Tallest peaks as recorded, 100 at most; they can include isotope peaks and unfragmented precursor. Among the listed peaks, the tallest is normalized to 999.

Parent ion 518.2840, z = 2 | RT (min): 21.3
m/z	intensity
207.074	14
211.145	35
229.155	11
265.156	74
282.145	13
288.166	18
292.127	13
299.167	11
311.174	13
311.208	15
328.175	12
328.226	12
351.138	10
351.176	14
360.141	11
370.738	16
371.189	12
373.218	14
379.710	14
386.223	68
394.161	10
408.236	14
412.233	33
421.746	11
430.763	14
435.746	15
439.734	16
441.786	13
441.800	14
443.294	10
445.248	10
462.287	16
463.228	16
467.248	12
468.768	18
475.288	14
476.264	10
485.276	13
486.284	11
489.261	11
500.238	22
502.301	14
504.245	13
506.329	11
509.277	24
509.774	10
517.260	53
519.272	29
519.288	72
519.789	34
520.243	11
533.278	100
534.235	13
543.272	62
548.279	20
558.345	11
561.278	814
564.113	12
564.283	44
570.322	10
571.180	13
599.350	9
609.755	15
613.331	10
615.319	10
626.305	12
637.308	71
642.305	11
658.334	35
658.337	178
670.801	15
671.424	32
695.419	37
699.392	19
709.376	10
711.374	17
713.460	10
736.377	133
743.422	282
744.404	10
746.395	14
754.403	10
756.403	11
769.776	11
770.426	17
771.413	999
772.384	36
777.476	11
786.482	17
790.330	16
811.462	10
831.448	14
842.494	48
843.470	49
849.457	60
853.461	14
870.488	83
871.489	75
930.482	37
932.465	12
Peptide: RATTMPLVF (prob. 0.85)
PTMs: none
Theoretical neutral mass: 1034.5583 Da
Error: -4.7 ppm
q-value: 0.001
Protein: Phosphoenolpyruvate carboxykinase [GTP] (pckG, B2URF0)
Protein positions: 425-433
Species: Akkermansia muciniphila
Precursor neutral mass: 1034.553 Da
Peptide ends: one end was not made by the enzyme
Residues the ladder does not order: R1-M5
Identified fragments: 211.145 (int. PL); 265.156 (y2); 412.233 (b4-H2O); 435.746 (b8++); 475.288 (y4); 509.277 (prec-H2O++); 509.774 (prec-H2O++ 13C); 543.272 (b5-H2O); 561.278 (b5); 658.334 (b6); 743.422 (a7); 754.403 (b7-NH3); 771.413 (b7); 842.494 (a8); 853.461 (b8-NH3); 870.488 (b8); 871.489 (b8 13C)

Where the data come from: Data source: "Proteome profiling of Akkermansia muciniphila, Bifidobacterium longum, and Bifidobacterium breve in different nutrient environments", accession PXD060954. The sample was sourced from Akkermansia muciniphila ATCC BAA-835. Experimental condition: strain: ATCC BAA-835; treatment: monoculture; medium: BHI base medium; material: cell pellet; time: 24 h. Enzymatic digestion was performed using trypsin. Measured on timsTOF Pro.